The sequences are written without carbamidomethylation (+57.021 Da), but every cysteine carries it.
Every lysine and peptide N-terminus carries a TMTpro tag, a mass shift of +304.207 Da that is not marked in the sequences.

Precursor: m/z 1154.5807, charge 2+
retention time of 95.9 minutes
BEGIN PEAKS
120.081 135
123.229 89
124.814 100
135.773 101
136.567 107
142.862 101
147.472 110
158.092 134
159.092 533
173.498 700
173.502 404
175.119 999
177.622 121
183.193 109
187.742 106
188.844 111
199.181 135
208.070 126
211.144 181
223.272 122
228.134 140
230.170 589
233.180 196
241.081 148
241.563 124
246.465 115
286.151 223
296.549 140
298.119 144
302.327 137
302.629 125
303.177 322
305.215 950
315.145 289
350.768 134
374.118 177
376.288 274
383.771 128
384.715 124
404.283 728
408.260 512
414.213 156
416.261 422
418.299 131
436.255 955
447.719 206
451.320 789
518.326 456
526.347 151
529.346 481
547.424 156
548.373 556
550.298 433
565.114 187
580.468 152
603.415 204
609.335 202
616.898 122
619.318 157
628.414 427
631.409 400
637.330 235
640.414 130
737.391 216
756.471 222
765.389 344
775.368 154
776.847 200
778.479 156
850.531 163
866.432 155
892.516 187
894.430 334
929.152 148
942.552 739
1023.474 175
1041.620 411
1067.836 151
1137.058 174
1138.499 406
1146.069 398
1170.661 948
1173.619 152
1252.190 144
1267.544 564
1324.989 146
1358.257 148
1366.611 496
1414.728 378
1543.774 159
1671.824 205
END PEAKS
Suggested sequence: MNSQEEDEVWQVIIGAR [firm]
Modified residues: only the fixed ones; Monoisotopic mass: 2307.1490 Da; Share of listed intensity explained: 55%; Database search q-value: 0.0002; Observed mass: 2307.147 Da; Order not shown by the fragments: G15-A16
Peak labels:
- y1, 175.119
- y3, 303.177
- y4, 416.261
- y5, 529.346
- y6, 628.414
- y7, 756.471
- y8, 942.552
- y9, 1041.620
- y10, 1170.661
- y12, 1414.728
- y13, 1543.774
- y14, 1671.824
- b1, 436.255
- b2, 550.298
- b3, 637.330
- b4, 765.389
- b5, 894.430
- b6, 1023.474
- b7, 1138.499
- b8, 1267.544
- b9, 1366.611
- y1-NH3, 158.092
- y3-NH3, 286.151
- b3-H2O, 619.318
- a1, 408.260
- a3, 609.335
- a4, 737.391
- a5, 866.432
- precursor-NH3++, 1146.069
- QV internal, 228.134
- WQ internal, 315.145
- EED internal, 374.118
- VWQ internal, 414.213
- Imm-W, 159.092
- cleaved tag, 305.215

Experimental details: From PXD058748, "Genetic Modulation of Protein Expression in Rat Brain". In terms of species, the sample is from Rattus norvegicus. Sample details: material: whole brain. The proteins were cleaved with trypsin. Recorded with HCD fragmentation (instrument: Orbitrap Fusion).